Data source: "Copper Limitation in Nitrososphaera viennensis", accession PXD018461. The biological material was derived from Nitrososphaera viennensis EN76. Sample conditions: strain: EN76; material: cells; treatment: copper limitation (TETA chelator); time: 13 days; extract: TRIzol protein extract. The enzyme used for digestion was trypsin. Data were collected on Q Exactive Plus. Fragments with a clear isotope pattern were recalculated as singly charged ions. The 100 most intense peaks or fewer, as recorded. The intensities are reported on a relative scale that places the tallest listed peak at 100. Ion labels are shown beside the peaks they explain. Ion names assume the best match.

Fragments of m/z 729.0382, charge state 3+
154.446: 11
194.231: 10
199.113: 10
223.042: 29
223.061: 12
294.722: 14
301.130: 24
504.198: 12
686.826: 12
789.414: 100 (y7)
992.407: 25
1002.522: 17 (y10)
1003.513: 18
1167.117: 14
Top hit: NMFFTALASSLGGVPLTAMEK
Estimated confidence: 60%
Other contenders: n/a
Measured neutral mass: 2184.093 Da